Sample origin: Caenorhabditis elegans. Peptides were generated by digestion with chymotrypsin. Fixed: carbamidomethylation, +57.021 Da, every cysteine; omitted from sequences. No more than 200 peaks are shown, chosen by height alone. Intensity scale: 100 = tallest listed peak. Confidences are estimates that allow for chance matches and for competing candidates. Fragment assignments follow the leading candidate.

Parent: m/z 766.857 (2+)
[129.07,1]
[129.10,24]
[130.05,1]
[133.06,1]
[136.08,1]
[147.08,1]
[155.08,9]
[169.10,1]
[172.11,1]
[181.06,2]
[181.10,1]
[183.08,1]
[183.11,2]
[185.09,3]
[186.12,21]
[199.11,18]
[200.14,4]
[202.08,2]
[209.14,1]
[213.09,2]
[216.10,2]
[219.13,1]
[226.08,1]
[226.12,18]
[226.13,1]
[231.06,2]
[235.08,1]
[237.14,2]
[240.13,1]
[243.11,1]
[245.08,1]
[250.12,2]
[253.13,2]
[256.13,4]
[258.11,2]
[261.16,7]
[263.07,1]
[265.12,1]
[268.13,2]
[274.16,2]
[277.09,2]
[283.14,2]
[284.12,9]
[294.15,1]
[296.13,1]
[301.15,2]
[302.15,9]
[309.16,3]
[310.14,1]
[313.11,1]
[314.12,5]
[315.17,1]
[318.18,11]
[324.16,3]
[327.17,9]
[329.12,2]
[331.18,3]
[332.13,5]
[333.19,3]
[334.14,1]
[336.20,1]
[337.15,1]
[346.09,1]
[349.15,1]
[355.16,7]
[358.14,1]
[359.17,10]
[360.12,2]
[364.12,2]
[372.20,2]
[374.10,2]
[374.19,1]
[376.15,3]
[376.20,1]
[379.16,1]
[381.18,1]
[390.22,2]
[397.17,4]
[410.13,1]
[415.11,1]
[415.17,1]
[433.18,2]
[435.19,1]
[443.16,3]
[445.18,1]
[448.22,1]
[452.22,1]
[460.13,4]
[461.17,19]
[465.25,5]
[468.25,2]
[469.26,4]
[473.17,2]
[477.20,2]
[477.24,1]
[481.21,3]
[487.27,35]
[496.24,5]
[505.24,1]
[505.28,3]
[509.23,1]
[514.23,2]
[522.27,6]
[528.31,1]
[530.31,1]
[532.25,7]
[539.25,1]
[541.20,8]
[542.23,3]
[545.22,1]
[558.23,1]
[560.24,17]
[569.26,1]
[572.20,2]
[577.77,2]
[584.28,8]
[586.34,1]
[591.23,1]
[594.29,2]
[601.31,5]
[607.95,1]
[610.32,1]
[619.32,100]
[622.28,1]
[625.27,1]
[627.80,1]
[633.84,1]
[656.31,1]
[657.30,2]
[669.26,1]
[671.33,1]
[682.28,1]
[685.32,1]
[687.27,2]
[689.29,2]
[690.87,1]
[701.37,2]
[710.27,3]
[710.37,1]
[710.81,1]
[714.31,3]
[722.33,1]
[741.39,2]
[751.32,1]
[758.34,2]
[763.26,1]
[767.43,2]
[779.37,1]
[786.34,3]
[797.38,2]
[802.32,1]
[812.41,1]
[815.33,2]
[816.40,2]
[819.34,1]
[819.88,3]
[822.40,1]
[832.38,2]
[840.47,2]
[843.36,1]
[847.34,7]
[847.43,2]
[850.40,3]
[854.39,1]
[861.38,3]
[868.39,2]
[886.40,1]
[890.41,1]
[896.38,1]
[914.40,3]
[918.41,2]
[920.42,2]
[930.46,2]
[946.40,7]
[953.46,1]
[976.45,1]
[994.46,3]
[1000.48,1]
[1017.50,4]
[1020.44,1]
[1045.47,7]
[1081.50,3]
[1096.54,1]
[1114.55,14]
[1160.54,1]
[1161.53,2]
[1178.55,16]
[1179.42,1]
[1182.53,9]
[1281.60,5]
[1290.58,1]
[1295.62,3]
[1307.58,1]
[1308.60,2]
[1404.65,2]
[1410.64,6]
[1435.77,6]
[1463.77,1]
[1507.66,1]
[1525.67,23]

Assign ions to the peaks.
{"133.06": "y1 +N", "261.16": "y2 +K", "318.18": "y3 +G", "465.25": "y4 +F", "522.27": "y5 +G", "619.32": "y6 +P", "847.43": "y8 +EV", "994.46": "y9 +M[Oxidation]", "1081.50": "y10 +S", "1178.55": "y11 +P", "1404.65": "y13 +PE", "129.07": "b2 +AG", "226.12": "b3 +P", "355.16": "b4 +E", "452.22": "b5 +P", "539.25": "b6 +S", "815.33": "b8 +M[Oxidation]E", "914.40": "b9 +V", "301.15": "y3-NH3", "448.22": "y4-NH3", "505.24": "y5-NH3", "701.37": "y7-NH3", "1017.50": "y10-CH4SO", "532.25": "y10-H2O++", "1114.55": "y11-CH4SO", "1160.54": "y11-H2O", "1161.53": "y11-NH3", "1290.58": "y12-NH3", "722.33": "y14-H2O++", "337.15": "b4-H2O", "622.28": "b7-CH4SO", "751.32": "b8-CH4SO", "850.40": "b9-CH4SO", "896.38": "b9-H2O", "327.17": "a4", "886.40": "a9", "758.34": "p-NH3++", "284.12": "internal-GPE", "302.15": "internal-PGF", "314.12": "internal-PSM[Oxidation]-H2O", "324.16": "internal-PEP", "332.13": "internal-PSM[Oxidation]", "333.19": "internal-FGK", "358.14": "internal-M[Oxidation]EV-H2O", "359.17": "internal-PGFG", "364.12": "internal-SM[Oxidation]E", "376.15": "internal-M[Oxidation]EV", "381.18": "internal-GPEP", "390.22": "internal-GFGK", "461.17": "internal-EPSM[Oxidation]", "487.27": "internal-PGFGK", "558.23": "internal-PEPSM[Oxidation]", "560.24": "internal-PSM[Oxidation]EV", "687.27": "internal-PEPSM[Oxidation]E"}

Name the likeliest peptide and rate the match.
AGPEPSM[Oxidation]EVPGFGKN
Conf.: almost certain, 99%

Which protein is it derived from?
Prion-like-(Q/N-rich)-domain-bearing protein (pqn-70, Q7JLH5), residues 144 to 158.

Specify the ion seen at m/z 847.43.
At m/z 847.43 the ion is y8, which denotes the last 8 residues (EVPGFGKN), charge 1+.

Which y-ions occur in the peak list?
y1, y2, y3, y4, y5, y6, y8, y9, y10, y11 and y13.